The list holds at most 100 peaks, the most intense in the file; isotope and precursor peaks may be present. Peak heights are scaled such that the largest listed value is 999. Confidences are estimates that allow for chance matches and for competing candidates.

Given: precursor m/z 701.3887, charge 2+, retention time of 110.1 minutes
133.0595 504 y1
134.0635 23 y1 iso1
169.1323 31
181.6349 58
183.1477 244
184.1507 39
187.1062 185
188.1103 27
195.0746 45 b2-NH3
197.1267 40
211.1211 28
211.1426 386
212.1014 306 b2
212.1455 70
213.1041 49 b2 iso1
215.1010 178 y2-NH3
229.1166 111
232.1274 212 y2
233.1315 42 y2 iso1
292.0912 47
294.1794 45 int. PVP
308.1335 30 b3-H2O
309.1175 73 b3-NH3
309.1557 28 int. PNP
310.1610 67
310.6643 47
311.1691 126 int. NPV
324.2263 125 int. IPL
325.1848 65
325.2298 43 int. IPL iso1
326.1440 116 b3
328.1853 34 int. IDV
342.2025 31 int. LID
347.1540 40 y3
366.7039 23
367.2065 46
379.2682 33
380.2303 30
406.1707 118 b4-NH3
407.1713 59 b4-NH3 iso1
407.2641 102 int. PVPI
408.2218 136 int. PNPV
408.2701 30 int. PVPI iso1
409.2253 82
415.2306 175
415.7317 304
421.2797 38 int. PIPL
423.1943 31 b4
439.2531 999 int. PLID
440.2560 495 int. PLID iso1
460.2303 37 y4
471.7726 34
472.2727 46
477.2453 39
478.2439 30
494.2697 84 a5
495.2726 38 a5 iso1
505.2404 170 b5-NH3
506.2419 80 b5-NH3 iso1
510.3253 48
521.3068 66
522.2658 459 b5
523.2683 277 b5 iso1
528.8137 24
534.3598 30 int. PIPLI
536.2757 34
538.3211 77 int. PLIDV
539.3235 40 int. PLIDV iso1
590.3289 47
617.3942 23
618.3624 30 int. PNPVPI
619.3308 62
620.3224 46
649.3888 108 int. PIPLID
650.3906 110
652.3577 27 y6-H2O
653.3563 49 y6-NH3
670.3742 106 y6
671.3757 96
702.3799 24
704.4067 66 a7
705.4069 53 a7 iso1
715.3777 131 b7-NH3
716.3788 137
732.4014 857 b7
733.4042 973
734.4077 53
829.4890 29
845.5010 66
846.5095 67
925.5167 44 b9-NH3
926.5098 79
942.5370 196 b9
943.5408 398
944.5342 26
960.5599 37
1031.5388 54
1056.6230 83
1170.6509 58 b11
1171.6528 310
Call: NPNPVPIPLIDVN (confidence 0.99)
Mods: none | Chemical formula: C64H104N16O19 | Calculated mass: 1400.7664 Da | Share of listed intensity explained: 58% | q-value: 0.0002 | Cleavage: one end was not made by the enzyme | Order not fixed by the main ion series: N1-P2, P6-I7, P8-L9

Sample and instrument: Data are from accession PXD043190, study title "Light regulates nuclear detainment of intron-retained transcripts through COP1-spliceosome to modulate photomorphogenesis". Sample: Arabidopsis thaliana. Recorded for this sample: genotype: DCS2 overexpression (YFP tag); treatment: immunoprecipitation bait DCS2 (YFP tag). Enzyme: trypsin. Recorded with HCD fragmentation (instrument: Orbitrap Fusion).